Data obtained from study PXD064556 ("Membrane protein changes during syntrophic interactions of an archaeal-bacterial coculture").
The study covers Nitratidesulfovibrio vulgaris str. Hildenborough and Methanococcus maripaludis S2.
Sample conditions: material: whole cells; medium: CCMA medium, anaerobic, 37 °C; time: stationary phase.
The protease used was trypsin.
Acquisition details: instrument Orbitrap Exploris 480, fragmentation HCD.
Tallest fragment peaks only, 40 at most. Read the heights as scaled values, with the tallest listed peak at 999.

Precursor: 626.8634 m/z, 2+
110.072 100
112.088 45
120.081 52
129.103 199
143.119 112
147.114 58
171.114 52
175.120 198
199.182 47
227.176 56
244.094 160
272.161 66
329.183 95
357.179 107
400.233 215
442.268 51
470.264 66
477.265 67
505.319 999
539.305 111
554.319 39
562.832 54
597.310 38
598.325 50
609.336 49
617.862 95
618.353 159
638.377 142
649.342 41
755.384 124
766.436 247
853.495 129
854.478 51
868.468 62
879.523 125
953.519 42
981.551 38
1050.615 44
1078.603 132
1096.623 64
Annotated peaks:
immonium R-17	112.088
y1	175.120
internal LL-28	199.182
internal LL	227.176
b3	244.094
a4	329.183
b4	357.179
y4	400.233
a5	442.268
b5	470.264
y9^2	505.319
y5-17	539.305
y10-17^2	554.319
y10^2	562.832
b6	598.325
precursor-18^2	617.862
precursor-17^2	618.353
y6-17	638.377
y7-17	766.436
b8	853.495
y8-17	879.523
a11	1050.615
b11	1078.603
ID: AGDLLQVRPGAR
How sure: firm
Molecular formula: C53H93N19O16
Theoretical neutral mass: 1251.7048 Da
Precursor error: +6.0 ppm
Intensity explained: 73%
From protein: Copper-translocating P-type ATPase (DVU_2324, Q729M6)
Position in protein: 367-378
Protein's organism: Nitratidesulfovibrio vulgaris
Measured neutral mass: 1251.712 Da
Order not fixed by the main ion series: A1-G2, V7-R8, P9-A11
Probably co-isolated: TGILIGTHGEVR (2+), giving b3 272.161, y5 597.310, y7 755.384, y8 868.468, y9 981.551